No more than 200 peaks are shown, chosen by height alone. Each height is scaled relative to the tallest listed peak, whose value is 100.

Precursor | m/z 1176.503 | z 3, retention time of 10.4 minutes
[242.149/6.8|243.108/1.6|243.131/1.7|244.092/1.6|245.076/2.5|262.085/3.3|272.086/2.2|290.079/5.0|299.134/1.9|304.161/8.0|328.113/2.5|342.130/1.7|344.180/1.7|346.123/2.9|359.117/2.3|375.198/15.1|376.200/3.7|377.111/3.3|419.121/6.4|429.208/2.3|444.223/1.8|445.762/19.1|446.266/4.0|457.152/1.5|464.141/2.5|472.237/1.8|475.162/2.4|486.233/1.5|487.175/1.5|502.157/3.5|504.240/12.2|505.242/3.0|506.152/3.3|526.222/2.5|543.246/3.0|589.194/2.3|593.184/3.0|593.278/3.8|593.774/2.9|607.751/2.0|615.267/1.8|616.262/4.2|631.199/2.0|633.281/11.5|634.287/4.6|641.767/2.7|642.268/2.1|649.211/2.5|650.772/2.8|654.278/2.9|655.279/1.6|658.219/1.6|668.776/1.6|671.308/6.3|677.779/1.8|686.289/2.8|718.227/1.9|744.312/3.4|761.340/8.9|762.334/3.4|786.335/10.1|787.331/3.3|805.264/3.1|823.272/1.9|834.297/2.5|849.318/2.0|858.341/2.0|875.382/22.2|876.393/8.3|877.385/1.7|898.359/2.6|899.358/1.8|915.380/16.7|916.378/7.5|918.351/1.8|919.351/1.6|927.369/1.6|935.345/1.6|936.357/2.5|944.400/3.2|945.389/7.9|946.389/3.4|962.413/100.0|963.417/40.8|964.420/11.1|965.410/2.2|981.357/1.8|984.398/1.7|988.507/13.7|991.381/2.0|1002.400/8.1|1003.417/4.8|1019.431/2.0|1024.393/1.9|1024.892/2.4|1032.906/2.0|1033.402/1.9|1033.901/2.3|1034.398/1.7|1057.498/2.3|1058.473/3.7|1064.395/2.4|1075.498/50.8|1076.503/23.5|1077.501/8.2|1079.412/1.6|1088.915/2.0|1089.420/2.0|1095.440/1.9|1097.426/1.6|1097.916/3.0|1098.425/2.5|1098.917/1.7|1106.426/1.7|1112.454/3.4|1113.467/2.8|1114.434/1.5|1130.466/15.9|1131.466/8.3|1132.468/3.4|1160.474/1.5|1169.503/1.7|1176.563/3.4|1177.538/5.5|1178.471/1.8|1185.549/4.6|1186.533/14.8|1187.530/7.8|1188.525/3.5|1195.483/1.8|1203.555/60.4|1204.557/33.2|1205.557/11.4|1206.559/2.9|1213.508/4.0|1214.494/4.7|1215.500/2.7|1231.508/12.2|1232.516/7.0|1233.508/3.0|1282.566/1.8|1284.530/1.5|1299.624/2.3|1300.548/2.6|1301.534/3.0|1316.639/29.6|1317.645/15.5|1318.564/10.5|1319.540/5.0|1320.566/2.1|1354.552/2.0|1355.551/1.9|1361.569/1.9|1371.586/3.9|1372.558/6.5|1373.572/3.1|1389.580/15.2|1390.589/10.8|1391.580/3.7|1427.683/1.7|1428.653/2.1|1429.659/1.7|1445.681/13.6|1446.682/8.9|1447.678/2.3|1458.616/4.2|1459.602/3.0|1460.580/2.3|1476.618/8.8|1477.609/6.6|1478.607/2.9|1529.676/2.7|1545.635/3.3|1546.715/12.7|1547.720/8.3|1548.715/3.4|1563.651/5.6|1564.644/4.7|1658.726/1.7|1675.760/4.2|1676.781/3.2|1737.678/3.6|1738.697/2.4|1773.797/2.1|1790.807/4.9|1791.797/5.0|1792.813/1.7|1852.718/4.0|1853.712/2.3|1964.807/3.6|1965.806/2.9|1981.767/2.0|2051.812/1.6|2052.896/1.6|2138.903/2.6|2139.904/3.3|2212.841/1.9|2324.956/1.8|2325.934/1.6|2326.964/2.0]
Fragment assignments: 242.15 (internal-IQ), 243.11 (internal-NQ), 243.13 (internal-EI), 244.09 (internal-NE), 245.08 (internal-DE), 262.09 (internal-SC[Propionamide]), 290.08 (internal-C[Propionamide]D), 304.16 (y_2), 328.11 (internal-DET-H2O), 344.18 (internal-TEI), 346.12 (internal-DET), 375.20 (y_3), 376.20 (y_3 iso1), 377.11 (internal-SC[Propionamide]D), 419.12 (internal-C[Propionamide]DE), 429.21 (b_4), 464.14 (internal-SSC[Propionamide]D), 472.24 (internal-TEIQ), 475.16 (internal-DETE), 486.23 (y_4-H2O), 487.18 (internal-ENQD), 504.24 (y_4), 505.24 (y_4 iso1), 506.15 (internal-SC[Propionamide]DE), 526.22 (b_5-NH3), 543.25 (b_5), 593.28 (y_10-H2O^2), 593.77 (y_10-H2O^2 iso1), 607.75 (b_11-NH3^2), 615.27 (y_5-H2O), 616.26 (b_11^2), 633.28 (y_5), 634.29 (y_5 iso1), 650.77 (b_12-H2O^2), 654.28 (b_6-NH3), 655.28 (b_6-NH3 iso1), 671.31 (b_6), 686.29 (b_13-H2O^2), 744.31 (y_6-NH3), 761.34 (y_6), 786.34 (b_7), 787.33 (b_7 iso1), 875.38 (y_7), 898.36 (b_8-NH3), 899.36 (b_8-NH3 iso1), 915.38 (b_8), 916.38 (b_8 iso1), 918.35 (b_17-NH3^2), 944.40 (y_8-H2O), 945.39 (y_8-NH3), 946.39 (y_8-NH3 iso1), 962.41 (y_8), 963.42 (y_8 iso1), 964.42 (y_8 iso2), 984.40 (b_9-H2O), 991.38 (b_18^2), 1002.40 (b_9), 1032.91 (b_19-H2O^2), 1033.40 (b_19-H2O^2 iso1), 1033.90 (b_19-H2O^2 iso2), 1034.40 (b_19-H2O^2 iso3), 1057.50 (y_9-H2O), 1058.47 (y_9-NH3), 1075.50 (y_9), 1076.50 (y_9 iso1), 1077.50 (y_9 iso2), 1097.43 (b_20-H2O^2), 1097.92 (b_20-NH3^2), 1098.43 (b_20-NH3^2 iso1), 1106.43 (b_20^2), 1112.45 (b_10-H2O), 1113.47 (b_10-H2O iso1), 1130.47 (b_10), 1131.47 (b_10 iso1), 1132.47 (b_10 iso2), 1185.55 (y_10-H2O), 1186.53 (y_10-NH3), 1187.53 (y_10-NH3 iso1), 1188.53 (y_10-NH3 iso2), 1203.56 (y_10), 1204.56 (y_10 iso1), 1205.56 (y_10 iso2), 1206.56 (y_10 iso3), 1213.51 (b_11-H2O), 1214.49 (b_11-NH3), 1215.50 (b_11-NH3 iso1), 1231.51 (b_11), 1232.52 (b_11 iso1), 1299.62 (y_11-NH3), 1300.55 (b_12-H2O), 1301.53 (b_12-NH3), 1316.64 (y_11), 1317.65 (y_11 iso1), 1371.59 (y_24^2), 1372.56 (b_13-NH3), 1373.57 (b_13-NH3 iso1), 1389.58 (b_13), 1390.59 (b_13 iso1), 1391.58 (b_13 iso2), 1427.68 (y_12-H2O), 1428.65 (y_12-NH3), 1429.66 (y_12-NH3 iso1), 1445.68 (y_12), 1446.68 (y_12 iso1), 1447.68 (y_12 iso2), 1458.62 (b_14-H2O), 1459.60 (b_14-NH3), 1476.62 (b_14), 1477.61 (b_14 iso1), 1478.61 (b_14 iso2), 1545.64 (b_15-H2O), 1546.72 (y_13), 1547.72 (y_13 iso1), 1548.72 (y_13 iso2), 1563.65 (b_15), 1564.64 (b_15 iso1), 1658.73 (y_14-NH3), 1675.76 (y_14), 1737.68 (b_16), 1790.81 (y_15), 1791.80 (y_15 iso1), 1792.81 (y_15 iso2), 1852.72 (b_17), 1853.71 (b_17 iso1), 1981.77 (b_18), 2138.90 (y_18), 2139.90 (y_18 iso1), 2324.96 (b_21)
Peptide: KGNENQDESQTSASSC[Propionamide]DETEIQISNQEEAER
Confidence: 0.90
Calculated monoisotopic mass: 3526.4874 Da | Bonds covered: 25 of 30 | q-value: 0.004 | Source protein: Nucleolar and spindle-associated protein 1 (NUSAP1, Q9BXS6) | Species: Homo sapiens | Measured neutral mass: 3526.487 Da

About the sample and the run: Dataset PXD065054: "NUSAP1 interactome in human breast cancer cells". The sample derives from Homo sapiens. Anti-Flag magnetic bead IP from NETN lysate of MDA-MB-231 Flag-NUSAP1 cells (MG132 10 µM, 6 h); SDS-PAGE, in-gel trypsin digestion; nanoLC (EASY-nLC 1000) coupled to Q Exactive Plus; Proteome Discoverer. Cleavage enzyme: trypsin. The peptide ions were fragmented by HCD.